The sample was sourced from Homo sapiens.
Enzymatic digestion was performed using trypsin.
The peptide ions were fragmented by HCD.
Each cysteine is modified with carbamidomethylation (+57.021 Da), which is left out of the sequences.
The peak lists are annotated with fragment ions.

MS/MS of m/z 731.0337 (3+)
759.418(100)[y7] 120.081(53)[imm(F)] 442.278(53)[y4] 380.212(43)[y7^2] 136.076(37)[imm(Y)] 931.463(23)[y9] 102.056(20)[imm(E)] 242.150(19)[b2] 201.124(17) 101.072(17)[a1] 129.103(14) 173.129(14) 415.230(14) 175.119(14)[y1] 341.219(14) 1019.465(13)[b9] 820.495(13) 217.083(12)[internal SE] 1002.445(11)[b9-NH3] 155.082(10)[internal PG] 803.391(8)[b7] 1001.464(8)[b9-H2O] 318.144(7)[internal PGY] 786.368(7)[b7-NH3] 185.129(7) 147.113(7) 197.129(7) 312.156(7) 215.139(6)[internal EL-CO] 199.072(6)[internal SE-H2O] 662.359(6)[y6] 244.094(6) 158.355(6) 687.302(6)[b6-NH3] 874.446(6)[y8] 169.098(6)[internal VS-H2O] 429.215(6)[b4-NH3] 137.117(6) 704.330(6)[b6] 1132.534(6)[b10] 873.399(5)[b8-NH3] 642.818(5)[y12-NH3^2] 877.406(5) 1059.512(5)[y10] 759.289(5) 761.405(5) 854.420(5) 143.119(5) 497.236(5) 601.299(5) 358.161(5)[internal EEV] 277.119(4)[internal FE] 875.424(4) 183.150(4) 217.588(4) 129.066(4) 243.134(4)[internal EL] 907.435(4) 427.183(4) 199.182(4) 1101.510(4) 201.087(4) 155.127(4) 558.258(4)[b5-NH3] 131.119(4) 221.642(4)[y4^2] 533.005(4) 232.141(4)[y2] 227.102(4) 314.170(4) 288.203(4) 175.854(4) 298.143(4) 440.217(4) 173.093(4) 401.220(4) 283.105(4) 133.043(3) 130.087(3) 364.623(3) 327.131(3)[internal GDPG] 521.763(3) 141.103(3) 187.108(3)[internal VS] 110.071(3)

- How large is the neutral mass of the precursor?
  It comes to 2190.079 Da, via (m/z − 1.00728) × 3.

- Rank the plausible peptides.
  1. QLGFEEVSELQGDPGYPLGR 99%